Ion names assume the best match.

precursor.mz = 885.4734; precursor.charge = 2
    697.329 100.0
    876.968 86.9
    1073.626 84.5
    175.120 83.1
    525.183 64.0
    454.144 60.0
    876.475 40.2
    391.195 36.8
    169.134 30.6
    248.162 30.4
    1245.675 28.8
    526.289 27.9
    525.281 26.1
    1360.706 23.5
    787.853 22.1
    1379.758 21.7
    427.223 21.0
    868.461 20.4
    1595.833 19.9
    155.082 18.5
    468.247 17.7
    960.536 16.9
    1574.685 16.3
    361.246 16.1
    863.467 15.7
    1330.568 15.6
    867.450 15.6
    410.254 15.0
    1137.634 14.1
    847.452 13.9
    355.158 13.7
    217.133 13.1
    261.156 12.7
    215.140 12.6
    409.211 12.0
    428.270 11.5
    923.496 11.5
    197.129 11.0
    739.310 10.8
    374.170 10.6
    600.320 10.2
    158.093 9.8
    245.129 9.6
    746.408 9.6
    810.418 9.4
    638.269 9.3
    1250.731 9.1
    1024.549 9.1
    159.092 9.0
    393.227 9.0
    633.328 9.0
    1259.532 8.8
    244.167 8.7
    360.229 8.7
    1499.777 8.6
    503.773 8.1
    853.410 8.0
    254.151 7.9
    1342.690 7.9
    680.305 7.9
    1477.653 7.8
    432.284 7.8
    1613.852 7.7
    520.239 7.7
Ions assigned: 175.120 is y1 +R, 391.195 is y3 +SE, 520.239 is y4 +E, 633.328 is y5 +L, 746.408 is y6 +L, 847.452 is y7 +T, 960.536 is y8 +L, 1073.626 is y9 +I, 1245.675 is y11 +GD, 1360.706 is y12 +D, 155.082 is b2 +GP, 254.151 is b3 +V, 410.254 is b4 +R, 525.281 is b5 +D, 697.329 is b7 +GD, 810.418 is b8 +I, 923.496 is b9 +L, 1024.549 is b10 +T, 1137.634 is b11 +L, 1250.731 is b12 +L, 1379.758 is b13 +E, 1595.833 is b15 +SE, 158.093 is y1-NH3, 374.170 is y3-NH3, 1342.690 is y12-H2O, 1499.777 is y13-NH3, 393.227 is b4-NH3, 680.305 is b7-NH3, 503.773 is b10-H2O^2, 876.475 is p-H2O^2, 876.968 is p-NH3^2, 169.134 is internal PV-CO, 197.129 is internal PV, 215.140 is internal LT
Proposed sequence: GPVRDGDILTLLESER (confident)
Modifications: none | Formula: C75H128N22O27 | Explained intensity: 62% | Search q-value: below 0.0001 | Source protein: Small ribosomal subunit protein eS28 (RpS28, Q6PS50) | Position in protein: 44-59 | Protein's organism: Bombyx mori | Neutral mass: 1768.932 Da | Order not shown by the fragments: G1-P2, G6-D7, S14-E15

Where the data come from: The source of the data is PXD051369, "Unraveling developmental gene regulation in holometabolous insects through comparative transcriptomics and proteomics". The specimen is from Bombyx mori. The digestion used trypsin. Spectra were recorded on Orbitrap Exploris 480 using HCD fragmentation.